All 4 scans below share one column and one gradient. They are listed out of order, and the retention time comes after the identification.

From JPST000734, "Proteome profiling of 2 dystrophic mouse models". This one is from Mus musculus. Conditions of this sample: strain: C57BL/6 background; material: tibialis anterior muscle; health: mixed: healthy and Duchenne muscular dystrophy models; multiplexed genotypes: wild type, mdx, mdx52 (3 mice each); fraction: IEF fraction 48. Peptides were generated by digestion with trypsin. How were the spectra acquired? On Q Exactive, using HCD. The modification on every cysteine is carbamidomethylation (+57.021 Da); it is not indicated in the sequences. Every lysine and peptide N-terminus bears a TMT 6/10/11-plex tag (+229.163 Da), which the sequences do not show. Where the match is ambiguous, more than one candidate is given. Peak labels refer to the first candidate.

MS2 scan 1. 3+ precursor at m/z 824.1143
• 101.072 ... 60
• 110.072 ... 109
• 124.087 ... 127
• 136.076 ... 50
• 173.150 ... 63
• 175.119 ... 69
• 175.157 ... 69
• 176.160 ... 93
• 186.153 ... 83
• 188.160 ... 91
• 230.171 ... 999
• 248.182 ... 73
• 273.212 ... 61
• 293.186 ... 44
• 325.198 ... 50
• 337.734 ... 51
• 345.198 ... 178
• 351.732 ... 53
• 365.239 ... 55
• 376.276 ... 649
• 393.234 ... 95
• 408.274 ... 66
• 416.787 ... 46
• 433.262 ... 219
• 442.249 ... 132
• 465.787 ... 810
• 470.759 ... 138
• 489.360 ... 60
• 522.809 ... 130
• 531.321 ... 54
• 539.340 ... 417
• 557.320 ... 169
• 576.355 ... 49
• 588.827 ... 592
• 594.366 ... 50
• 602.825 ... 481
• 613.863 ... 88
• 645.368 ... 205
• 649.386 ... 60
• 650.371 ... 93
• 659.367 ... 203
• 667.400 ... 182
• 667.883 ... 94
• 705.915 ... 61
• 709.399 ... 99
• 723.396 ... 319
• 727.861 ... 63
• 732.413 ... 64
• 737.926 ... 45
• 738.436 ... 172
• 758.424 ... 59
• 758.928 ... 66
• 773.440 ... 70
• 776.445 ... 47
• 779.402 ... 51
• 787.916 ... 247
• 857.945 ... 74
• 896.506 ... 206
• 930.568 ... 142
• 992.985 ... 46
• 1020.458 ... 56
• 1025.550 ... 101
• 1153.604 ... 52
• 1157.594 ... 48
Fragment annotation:
- 376.28: y(1) +K
- 539.34: y(2) +Y
- 667.40: y(3) +Q
- 738.44: y(4) +A
- 896.51: y(6) +AS
- 1025.55: y(7) +E
- 1153.60: y(8) +Q
- 345.20: b(1) +D
- 351.73: b(2) 2+ +K
- 408.27: b(3) 2+ +L
- 930.57: b(4) +D
- 465.79: b(4) 2+
- 522.81: b(5) 2+ +N
- 602.83: b(6) 2+ +C
- 659.37: b(7) 2+ +L
- 723.40: b(8) 2+ +Q
- 787.92: b(9) 2+ +E
- 649.39: y(3)-H2O
- 650.37: y(3)-NH3
- 779.40: b(9)-NH3 2+
- 857.95: b(11)-H2O 2+
- 101.07: Q immonium
- 136.08: Y immonium
- 230.17: whole tag
Peptide call: DKLDNCLQEASAQYK
Assignment confidence: 0.99
Recorded at 41.7 min

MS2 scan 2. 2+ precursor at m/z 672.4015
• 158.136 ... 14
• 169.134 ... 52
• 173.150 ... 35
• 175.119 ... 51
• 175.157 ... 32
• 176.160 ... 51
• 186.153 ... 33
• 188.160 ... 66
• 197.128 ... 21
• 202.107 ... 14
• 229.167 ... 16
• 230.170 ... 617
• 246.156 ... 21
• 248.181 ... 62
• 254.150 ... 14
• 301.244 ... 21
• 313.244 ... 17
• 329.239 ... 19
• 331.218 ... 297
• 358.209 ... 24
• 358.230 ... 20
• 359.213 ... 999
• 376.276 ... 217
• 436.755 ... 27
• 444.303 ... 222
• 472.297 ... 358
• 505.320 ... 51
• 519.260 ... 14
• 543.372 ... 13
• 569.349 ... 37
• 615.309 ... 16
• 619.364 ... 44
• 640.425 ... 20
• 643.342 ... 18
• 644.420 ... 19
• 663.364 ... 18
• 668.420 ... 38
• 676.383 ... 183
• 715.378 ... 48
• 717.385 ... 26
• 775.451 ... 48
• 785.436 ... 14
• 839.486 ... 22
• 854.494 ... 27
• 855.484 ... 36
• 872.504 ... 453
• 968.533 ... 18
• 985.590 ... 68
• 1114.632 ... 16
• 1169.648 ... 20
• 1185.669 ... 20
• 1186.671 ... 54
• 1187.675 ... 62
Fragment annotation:
- 376.28: y(1) +K
- 505.32: y(2) +E
- 619.36: y(3) +N
- 676.38: y(4) +G
- 775.45: y(5) +V
- 872.50: y(6) +P
- 436.76: y(6) 2+
- 985.59: y(7) +I
- 359.21: b(1) +E
- 472.30: b(2) +I
- 569.35: b(3) +P
- 668.42: b(4) +V
- 839.49: b(6) +GN
- 968.53: b(7) +E
- 854.49: y(6)-H2O
- 855.48: y(6)-NH3
- 331.22: a(1)
- 444.30: a(2)
- 640.43: a(4)
- 169.13: internal PV-CO
- 197.13: internal PV
- 254.15: internal PVG
- 230.17: whole tag
Peptide call: EIPVGNEK
Assignment confidence: 0.99
Recorded at 33.1 min

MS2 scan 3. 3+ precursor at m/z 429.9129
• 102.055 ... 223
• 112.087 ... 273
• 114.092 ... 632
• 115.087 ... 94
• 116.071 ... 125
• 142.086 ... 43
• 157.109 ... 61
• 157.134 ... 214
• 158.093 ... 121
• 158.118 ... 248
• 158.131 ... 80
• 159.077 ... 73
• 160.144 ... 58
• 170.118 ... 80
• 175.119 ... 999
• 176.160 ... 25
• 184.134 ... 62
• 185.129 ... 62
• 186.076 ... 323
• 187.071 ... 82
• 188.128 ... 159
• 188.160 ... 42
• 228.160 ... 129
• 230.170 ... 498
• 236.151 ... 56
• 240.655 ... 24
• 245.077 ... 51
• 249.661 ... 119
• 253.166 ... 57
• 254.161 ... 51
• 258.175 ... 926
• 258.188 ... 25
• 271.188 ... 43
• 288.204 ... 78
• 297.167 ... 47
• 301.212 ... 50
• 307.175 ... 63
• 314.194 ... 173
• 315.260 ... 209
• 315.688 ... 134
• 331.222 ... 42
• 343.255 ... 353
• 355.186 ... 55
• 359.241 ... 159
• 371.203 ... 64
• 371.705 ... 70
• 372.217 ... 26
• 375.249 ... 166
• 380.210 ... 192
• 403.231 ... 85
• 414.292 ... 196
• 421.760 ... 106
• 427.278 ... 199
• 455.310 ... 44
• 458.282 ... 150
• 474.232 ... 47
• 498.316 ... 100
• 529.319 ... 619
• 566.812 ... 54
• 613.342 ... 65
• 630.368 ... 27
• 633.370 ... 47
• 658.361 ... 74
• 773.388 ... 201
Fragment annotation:
- 175.12: y(1) +R
- 331.22: y(2) +R
- 258.18: y(4) 2+ +AL
- 630.37: y(5) +D
- 315.69: y(5) 2+
- 380.21: y(6) 2+ +E
- 343.26: b(1) +I
- 414.29: b(2) +A
- 529.32: b(3) +D
- 658.36: b(4) +E
- 773.39: b(5) +D
- 157.11: y(1)-H2O
- 158.09: y(1)-NH3
- 314.19: y(2)-NH3
- 427.28: y(3)-NH3
- 498.32: y(4)-NH3
- 249.66: y(4)-NH3 2+
- 613.34: y(5)-NH3
- 307.18: y(5)-NH3 2+
- 371.20: y(6)-H2O 2+
- 315.26: a(1)
- 157.13: internal AL-CO
- 159.08: internal AD-CO
- 185.13: internal AL
- 187.07: internal AD
- 245.08: internal DE
- 102.06: E immonium
- 112.09: R-NH3 immonium
- 230.17: whole tag
Peptide call: IADEDALRR
Assignment confidence: 0.99
Recorded at 24.9 min

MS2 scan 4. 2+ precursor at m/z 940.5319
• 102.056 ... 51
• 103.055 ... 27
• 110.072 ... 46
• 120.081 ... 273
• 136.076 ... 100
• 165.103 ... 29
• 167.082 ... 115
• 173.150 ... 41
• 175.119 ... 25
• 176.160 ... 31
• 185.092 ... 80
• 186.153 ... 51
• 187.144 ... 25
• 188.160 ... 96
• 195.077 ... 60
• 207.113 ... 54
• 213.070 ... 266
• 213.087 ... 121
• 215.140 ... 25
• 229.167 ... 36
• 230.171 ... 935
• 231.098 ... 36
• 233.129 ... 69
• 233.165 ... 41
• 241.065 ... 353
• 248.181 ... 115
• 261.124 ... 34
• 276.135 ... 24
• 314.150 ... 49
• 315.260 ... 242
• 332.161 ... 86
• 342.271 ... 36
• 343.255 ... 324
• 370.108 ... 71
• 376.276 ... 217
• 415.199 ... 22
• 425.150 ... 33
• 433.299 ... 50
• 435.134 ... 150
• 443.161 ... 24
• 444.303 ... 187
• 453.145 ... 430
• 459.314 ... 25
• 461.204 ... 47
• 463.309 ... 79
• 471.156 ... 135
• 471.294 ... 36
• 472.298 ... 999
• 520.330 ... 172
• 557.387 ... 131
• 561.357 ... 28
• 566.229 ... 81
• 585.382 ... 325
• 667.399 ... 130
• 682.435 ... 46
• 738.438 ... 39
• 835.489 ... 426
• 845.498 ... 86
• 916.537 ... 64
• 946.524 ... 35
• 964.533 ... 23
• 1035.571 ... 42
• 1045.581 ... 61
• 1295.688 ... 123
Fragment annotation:
- 376.28: y(1) +K
- 463.31: y(2) +S
- 520.33: y(3) +G
- 667.40: y(4) +F
- 738.44: y(5) +A
- 835.49: y(6) +P
- 964.53: y(7) +E
- 1035.57: y(8) +A
- 1295.69: y(10) +PY
- 343.26: b(1) +I
- 472.30: b(2) +E
- 585.38: b(3) +L
- 682.44: b(4) +P
- 845.50: b(5) +Y
- 916.54: b(6) +A
- 1045.58: b(7) +E
- 946.52: y(7)-H2O
- 315.26: a(1)
- 444.30: a(2)
- 557.39: a(3)
- 233.13: internal PY-CO
- 261.12: internal PY
- 276.14: internal AFG
- 332.16: internal PYA
- 461.20: internal PYAE
- 102.06: E immonium
- 120.08: F immonium
- 136.08: Y immonium
- 230.17: whole tag
Peptide call: IELPYAEPAFGSK
Assignment confidence: 0.99
Recorded at 54.1 min